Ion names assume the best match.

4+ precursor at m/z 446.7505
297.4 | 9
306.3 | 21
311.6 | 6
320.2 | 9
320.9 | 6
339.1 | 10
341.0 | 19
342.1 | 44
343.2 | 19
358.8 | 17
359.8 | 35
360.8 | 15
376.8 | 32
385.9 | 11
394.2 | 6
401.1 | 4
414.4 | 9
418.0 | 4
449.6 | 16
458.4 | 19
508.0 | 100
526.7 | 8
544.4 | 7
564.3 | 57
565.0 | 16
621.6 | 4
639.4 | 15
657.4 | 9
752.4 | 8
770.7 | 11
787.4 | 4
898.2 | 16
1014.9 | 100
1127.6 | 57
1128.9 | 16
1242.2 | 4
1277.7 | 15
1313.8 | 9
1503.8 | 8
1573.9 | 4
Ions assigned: y4 at 458.4, y7 +AAG at 657.4, y8 2+ +L at 385.9, y12 2+ at 621.6, b9 at 1014.9, b9 2+ at 508.0, b9 3+ at 339.1, b10 +L at 1127.6, b10 2+ at 564.3, y7-H2O at 639.4, b10 3+ or y8-H2O 2+ at 376.8, y15 2+ or y8 at 770.7
Ranking:
* [Acetyl]-MAAARRLMALAAGVSPR	0.90
Bond coverage: 4 of 16
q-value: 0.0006
Neutral mass: 1782.973 Da
Order not fixed by the main ion series: M1-R5, R6-A9, A11-G13, V14-R17

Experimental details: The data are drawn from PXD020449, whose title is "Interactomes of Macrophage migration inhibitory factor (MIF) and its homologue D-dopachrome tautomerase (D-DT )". Sample origin: Mus musculus. Streptavidin-agarose pull-down of biotin-tagged MIF or D-DT from cell lysates; SDS-PAGE, 12 gel slices per lane, tryptic in-gel digestion; LC-ESI-MS/MS on Q-TOF Ultima and LTQ Orbitrap XL; Mascot searches. Proteolytic enzyme: trypsin. Low-resolution MS/MS; allow 0.5 m/z on fragment masses.